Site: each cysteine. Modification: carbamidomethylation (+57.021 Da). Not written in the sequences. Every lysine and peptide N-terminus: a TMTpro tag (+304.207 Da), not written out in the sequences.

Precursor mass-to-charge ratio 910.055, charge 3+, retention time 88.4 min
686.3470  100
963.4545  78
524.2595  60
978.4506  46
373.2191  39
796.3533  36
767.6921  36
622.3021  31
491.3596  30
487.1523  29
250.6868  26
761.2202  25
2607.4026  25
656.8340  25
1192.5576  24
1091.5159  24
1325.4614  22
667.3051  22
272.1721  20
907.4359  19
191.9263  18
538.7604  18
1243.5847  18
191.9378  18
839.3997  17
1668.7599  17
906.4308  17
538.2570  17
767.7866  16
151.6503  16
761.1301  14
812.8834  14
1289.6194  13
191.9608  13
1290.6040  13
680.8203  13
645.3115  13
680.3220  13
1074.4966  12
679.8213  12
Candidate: SCDELS[Phospho]PVS[Phospho]PTQGGYPSEPTR
Match probability: 99%
Calculated mass: 2727.1461 Da
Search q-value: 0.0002
Neutral mass: 2727.143 Da
Assigned peaks: 373.2191: y3; 645.3115: y12(2+); 667.3051: b3; 679.8213: y13-H3PO4(2+); 680.3220: y13-H3PO4(2+) 13C; 680.8203: y13-H3PO4(2+) 13C2; 686.3470: y6; 796.3533: b4; 906.4308: y8; 907.4359: y8 13C; 963.4545: y9; 978.4506: b6-H3PO4; 1074.4966: y10-NH3; 1091.5159: y10; 1192.5576: y11; 1289.6194: y12

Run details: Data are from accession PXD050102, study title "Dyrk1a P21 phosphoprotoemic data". Source species: Mus musculus. The sample: material: whole brain; time: postnatal day 21; extract: phosphopeptide immunoaffinity enrichment. Proteolysis was carried out with trypsin. Precursors were fragmented using HCD; instrument: Orbitrap Fusion.